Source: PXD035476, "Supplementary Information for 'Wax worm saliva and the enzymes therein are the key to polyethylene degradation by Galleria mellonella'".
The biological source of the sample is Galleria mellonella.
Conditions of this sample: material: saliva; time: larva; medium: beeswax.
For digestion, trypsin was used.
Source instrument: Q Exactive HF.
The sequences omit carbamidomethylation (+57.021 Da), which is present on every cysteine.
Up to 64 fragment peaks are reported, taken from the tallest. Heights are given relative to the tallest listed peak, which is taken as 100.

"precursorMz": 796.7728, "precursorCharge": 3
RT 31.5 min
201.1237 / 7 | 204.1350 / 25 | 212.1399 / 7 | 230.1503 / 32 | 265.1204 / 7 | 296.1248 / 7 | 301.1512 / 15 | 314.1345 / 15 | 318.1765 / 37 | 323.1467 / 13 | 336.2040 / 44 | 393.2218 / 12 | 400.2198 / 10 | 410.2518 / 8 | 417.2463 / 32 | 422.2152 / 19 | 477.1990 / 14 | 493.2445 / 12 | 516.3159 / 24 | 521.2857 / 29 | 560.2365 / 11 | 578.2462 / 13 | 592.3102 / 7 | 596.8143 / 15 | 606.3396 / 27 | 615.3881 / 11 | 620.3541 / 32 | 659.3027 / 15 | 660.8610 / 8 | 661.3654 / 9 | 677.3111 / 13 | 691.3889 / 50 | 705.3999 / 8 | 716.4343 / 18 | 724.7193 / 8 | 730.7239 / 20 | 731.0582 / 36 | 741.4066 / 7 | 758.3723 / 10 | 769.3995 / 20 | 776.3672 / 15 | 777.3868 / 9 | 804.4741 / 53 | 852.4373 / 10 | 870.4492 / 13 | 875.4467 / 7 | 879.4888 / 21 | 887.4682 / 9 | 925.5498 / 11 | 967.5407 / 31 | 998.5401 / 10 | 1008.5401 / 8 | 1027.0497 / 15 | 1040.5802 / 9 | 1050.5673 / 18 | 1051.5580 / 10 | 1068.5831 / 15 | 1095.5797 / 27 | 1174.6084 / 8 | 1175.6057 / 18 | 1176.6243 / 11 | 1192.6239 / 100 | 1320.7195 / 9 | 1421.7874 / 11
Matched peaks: y11 at 1192.6239 | b8 at 804.4741 | b7 at 691.3889 | b3 at 336.2040 | y3 at 318.1765 | y20+++ 13C at 731.0582 | y4 at 417.2463 | int(TK) at 230.1503 | b6 at 620.3541 | b9 at 967.5407 | b5 at 521.2857 | y10 at 1095.5797 | y2 at 204.1350 | y5 at 516.3159 | y8 at 879.4888 | y20+++ at 730.7239 | int(VHGQ) at 422.2152 | y11-NH3 at 1175.6057 | y7 at 716.4343 | b10-H2O at 1050.5673 | int(PSE) at 314.1345 | b10 at 1068.5831 | y11++ at 596.8143 | y19++ at 1027.0497 | y3-NH3 at 301.1512 | int(PSEY) at 477.1990 | int(PSEYTV) at 677.3111 | int(HGQ) at 323.1467 | int(PSEYT) at 578.2462 | b4 at 393.2218 | y13 at 1421.7874 | y6 at 615.3881 | y4-NH3 at 400.2198 | b10-NH3 at 1051.5580 | y18++ at 998.5401 | b16++ at 887.4682 | y12++ 13C at 661.3654 | y12 at 1320.7195 | y12++ at 660.8610 | y11-H2O at 1174.6084 | y9 at 1008.5401 | int(PSE-H2O) at 296.1248 | int(TK-H2O) at 212.1399 | int(TV) at 201.1237 | int(YT) at 265.1204
Peptide matches:
#1 VVHGQVALYTKPSEYTVVVNGK (prob. 99%)
PTMs: none
Theoretical neutral mass: 2387.2849 Da
Error: +4.9 ppm
Matched intensity: 81%
Source protein: Apolipophorin isoform X1 (LOC113521068, A0A6J1X726)
Residues: 1054-1075
Protein's organism: Galleria mellonella
Observed mass: 2387.297 Da